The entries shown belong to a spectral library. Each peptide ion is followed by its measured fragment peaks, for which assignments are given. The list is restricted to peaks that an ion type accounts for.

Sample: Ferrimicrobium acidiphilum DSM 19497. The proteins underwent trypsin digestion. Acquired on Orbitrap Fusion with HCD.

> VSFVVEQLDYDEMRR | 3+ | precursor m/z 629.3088
159.112,88 <a2>
175.118,30 <y1>
187.106,77 <b2>
207.112,43 <internal SF-CO>
219.148,86 <internal FV-CO>
235.107,65 <internal SF>
247.145,37 <internal FV>
316.164,157 <b3-H2O>
334.175,99 <b3>
405.246,45 <a4>
433.246,54 <b4>
435.199,104 <y6^2>
591.300,91 <y4>
613.285,104 <y9^2>
668.797,37 <y10-H2O^2>
677.807,377 <y10^2>
727.341,959 <y11^2>
727.842,999 <y11^2 13C>
776.876,570 <y12^2>
850.410,709 <y13^2>
850.912,834 <y13^2 13C>
869.395,78 <y6>
884.919,86 <y14-H2O^2>
893.927,566 <y14^2>
894.427,917 <y14^2 13C>
ID confidence: very strong

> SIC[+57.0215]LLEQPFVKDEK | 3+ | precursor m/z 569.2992
147.113,38 <y1>
173.128,963 <a2>
183.112,21 <b2-H2O>
199.180,34 <internal LL-CO>
201.123,190 <b2>
227.176,28 <internal LL>
240.098,27 <internal EQ-H2O>
243.134,47 <internal LE>
246.127,290 <internal IC[+57.0215]-CO>
258.109,39 <internal EQ>
258.145,119 <y2-H2O>
274.122,220 <internal IC[+57.0215]>
276.156,190 <y2>
344.196,20 <internal PFV>
356.219,20 <internal LLE>
361.154,176 <b3>
371.192,65 <internal LEQ>
387.206,151 <internal IC[+57.0215]L>
391.182,48 <y3>
431.737,82 <y7^2>
456.228,20 <b4-H2O>
474.238,47 <b4>
486.761,52 <y8-H2O^2>
487.256,94 <y8-NH3^2>
495.767,37 <y8^2>
502.595,151 <y12^3>
516.250,76 <internal C[+57.0215]LLE>
519.277,120 <y4>
551.283,71 <y9-H2O^2>
560.289,96 <y9^2>
587.319,70 <b5>
608.317,30 <y10-NH3^2>
616.830,368 <y10^2>
618.345,79 <y5>
673.372,317 <y11^2>
698.350,34 <b6-H2O>
716.365,44 <b6>
744.382,45 <y12-H2O^2>
744.877,117 <y12-NH3^2>
753.387,999 <y12^2>
765.412,50 <y6>
826.413,26 <b7-H2O>
862.466,691 <y7>
972.508,29 <y8-H2O>
973.497,140 <y8-NH3>
990.524,106 <y8>
1101.564,41 <y9-H2O>
1119.566,218 <y9>
1232.646,212 <y10>
ID confidence: very strong

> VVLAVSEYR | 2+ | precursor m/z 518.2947
157.134,43 <internal LA-CO>
171.149,430 <a2>
175.119,17 <y1>
185.129,65 <internal LA>
185.165,14 <internal VL-CO>
199.144,382 <b2>
213.160,19 <internal VL>
284.198,40 <internal VLA>
312.229,115 <b3>
327.167,16 <y5^2>
338.183,68 <y2>
355.271,27 <a4>
383.266,90 <b4>
419.227,38 <y7^2>
467.226,36 <y3>
482.335,10 <b5>
554.258,268 <y4>
653.327,381 <y5>
724.363,482 <y6>
837.447,999 <y7>
936.516,61 <y8>
ID confidence: very strong

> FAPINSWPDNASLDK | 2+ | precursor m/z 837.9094
147.113,20 <y1>
159.091,20 <immonium W>
183.149,214 <internal PI-CO>
191.118,46 <a2>
211.144,110 <internal PI>
219.113,38 <b2>
262.140,35 <y2>
316.166,52 <b3>
325.187,158 <internal PIN>
375.224,21 <y3>
388.161,15 <internal NSW>
398.167,36 <internal PDNA>
401.254,20 <a4>
412.219,95 <internal PINS>
429.246,17 <b4>
462.256,49 <y4>
485.202,16 <internal PDNAS>
533.294,30 <y5>
598.297,71 <internal PINSW>
613.299,19 <b6-NH3>
630.319,20 <b6>
647.336,88 <y6>
719.852,50 <y13-H2O^2>
720.345,113 <y13-NH3^2>
728.858,348 <y13^2>
762.365,35 <y7>
764.374,29 <y14^2>
798.394,20 <b7-H2O>
841.408,44 <y8-H2O>
842.395,27 <y8-NH3>
859.415,999 <y8>
1027.488,14 <y9-H2O>
1028.475,20 <b9>
1045.494,263 <y9>
1114.515,16 <y10-H2O>
1132.525,250 <y10>
1228.555,35 <y11-H2O>
1229.543,66 <y11-NH3>
1246.566,488 <y11>
1359.649,97 <y12>
1456.701,97 <y13>
ID confidence: very strong

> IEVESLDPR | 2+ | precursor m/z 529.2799
215.139,318 <a2>
243.134,606 <b2>
272.172,999 <y2>
342.204,70 <b3>
387.202,55 <y3>
540.263,79 <b5-H2O>
587.318,229 <y5>
716.355,373 <y6>
815.424,805 <y7>
944.466,220 <y8>
ID confidence: very strong